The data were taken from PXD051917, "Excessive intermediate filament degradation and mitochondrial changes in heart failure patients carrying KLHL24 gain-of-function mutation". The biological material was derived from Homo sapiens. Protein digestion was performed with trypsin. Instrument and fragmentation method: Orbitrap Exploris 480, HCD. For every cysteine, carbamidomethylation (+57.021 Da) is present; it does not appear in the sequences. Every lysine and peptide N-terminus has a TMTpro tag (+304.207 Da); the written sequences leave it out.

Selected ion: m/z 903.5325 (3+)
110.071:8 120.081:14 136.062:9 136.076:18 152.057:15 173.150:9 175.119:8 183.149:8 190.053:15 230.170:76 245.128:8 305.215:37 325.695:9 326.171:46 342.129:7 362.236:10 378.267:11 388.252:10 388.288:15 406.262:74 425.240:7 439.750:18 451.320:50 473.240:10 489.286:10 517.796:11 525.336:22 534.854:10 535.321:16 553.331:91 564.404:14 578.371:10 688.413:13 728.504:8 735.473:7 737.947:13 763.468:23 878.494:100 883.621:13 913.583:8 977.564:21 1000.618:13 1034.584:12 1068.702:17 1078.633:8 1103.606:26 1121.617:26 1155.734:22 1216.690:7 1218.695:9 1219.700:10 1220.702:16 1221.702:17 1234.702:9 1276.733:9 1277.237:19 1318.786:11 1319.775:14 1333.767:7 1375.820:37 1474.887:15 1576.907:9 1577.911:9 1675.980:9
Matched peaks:
878.49 → b5+
553.33 → b2+
406.26 → b1+
451.32 → y1+
326.17 → int. PLD
305.22 → tag ion
1375.82 → y7+
1121.62 → b8+
1103.61 → b8-H2O+
763.47 → b4+
1155.73 → y5+
525.34 → a2+
977.56 → b6+
136.08 → imm. Y
1068.70 → y4+
535.32 → b2-H2O+
1474.89 → y8+
120.08 → imm. F
883.62 → y2+
688.41 → y7++
737.95 → y8++
1034.58 → b7+
1318.79 → y6+
378.27 → a1+
578.37 → y5++
534.85 → y4++
473.24 → int. FPLD
1234.70 → b9+
1078.63 → y15++
245.13 → int. FP
735.47 → a4+
425.24 → int. PLDV
1333.77 → b10+
1216.69 → b9-H2O+
Leading candidate: TFPLDVGSIVGYSGQKK (firm)
PTMs: only the fixed ones; Molecular formula: C106[13C]21H205N23[15N]6O34; Theoretical neutral mass: 2707.5730 Da; Mass error: +1.0 ppm; Matched intensity: 67%; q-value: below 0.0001; Source protein: Prolyl endopeptidase (PREP, P48147); Residues: 374-390; Residues the ladder does not order: P3-L4, G14-Q15